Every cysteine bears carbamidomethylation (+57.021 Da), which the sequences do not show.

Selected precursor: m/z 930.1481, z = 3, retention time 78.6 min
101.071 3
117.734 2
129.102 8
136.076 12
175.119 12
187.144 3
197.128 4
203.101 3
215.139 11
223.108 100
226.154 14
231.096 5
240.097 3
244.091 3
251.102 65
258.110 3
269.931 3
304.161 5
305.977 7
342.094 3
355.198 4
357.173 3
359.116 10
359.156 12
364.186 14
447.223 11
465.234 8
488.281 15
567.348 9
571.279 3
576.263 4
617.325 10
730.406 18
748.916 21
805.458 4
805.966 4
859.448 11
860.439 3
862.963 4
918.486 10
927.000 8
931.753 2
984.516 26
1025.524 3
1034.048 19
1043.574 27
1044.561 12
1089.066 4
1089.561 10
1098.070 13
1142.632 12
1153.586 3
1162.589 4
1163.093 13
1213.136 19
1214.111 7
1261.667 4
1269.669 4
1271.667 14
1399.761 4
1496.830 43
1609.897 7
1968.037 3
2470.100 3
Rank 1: SYLTEQVN[Deamidated]QDLPKEVLAELEALER 98%
Elemental formula: C122H198N30O44 | Calculated mass: 2787.4178 Da | Precursor error: +1.7 ppm | Explained intensity: 90% | Bonds covered: 20 of 23 | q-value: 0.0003 | Protein match: Phosphoenolpyruvate carboxykinase [GTP], mitochondrial (PCK2, Q16822) | Residues: 612-635 | Protein's organism: Homo sapiens | Measured neutral mass: 2787.422 Da
Explained peaks:
| m/z | ion |
|---|---|
| 223.11 | a2 |
| 251.10 | b2 |
| 1496.83 | y13 |
| 1043.57 | y9 |
| 984.52 | y17(2+) |
| 748.92 | y13(2+) |
| 1034.05 | y18(2+) |
| 1213.14 | y21(2+) |
| 730.41 | y6 |
| 488.28 | y4 |
| 226.15 | int(PK) |
| 1271.67 | y11 |
| 364.19 | b3 |
| 1098.07 | y19(2+) |
| 175.12 | y1 |
| 136.08 | immonium Y |
| 1142.63 | y10 |
| 359.16 | int(TEQ) |
| 859.45 | y7 |
| 447.22 | b4-18 |
| 215.14 | int(LT) |
| 918.49 | y16-17(2+) |
| 1089.56 | y19-17(2+) |
| 617.33 | y5 |
| 359.12 | int(N[Deamidated]QD) |
| 567.35 | int(PKEVL) |
| 927.00 | y16(2+) |
| 465.23 | b4 |
| 1609.90 | y14 |
| 304.16 | y2 |
| 231.10 | int(TE) |
| 1089.07 | y19-18(2+) |
| 805.97 | y14(2+) isotope |
| 1162.59 | y20(2+) |
| 197.13 | int(LT-18) |
| 805.46 | y14(2+) |
| 355.20 | int(PKE) |
| 1399.76 | y12 |
| 1269.67 | y22(2+) |
| 576.26 | b5-18 |
| 862.96 | y15(2+) |
| 1968.04 | y17 |
| 244.09 | int(N[Deamidated]Q) |
| 240.10 | int(EQ-18) |
| 1153.59 | y20-18(2+) |
| 258.11 | int(EQ) |
| 357.17 | int(EQV) |
| 187.14 | int(LT-28) |
| 203.10 | int(TE-28) |
| 1025.52 | y18-17(2+) |
| 101.07 | immonium Q |

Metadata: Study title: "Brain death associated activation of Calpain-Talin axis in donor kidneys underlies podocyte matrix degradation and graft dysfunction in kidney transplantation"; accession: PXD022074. Sampled organism(s): Homo sapiens. The sample: run type: fraction series; material: kidney cortex biopsy, pooled; fraction: gel slice 11. Digestion was done with trypsin. Acquired on Q Exactive HF.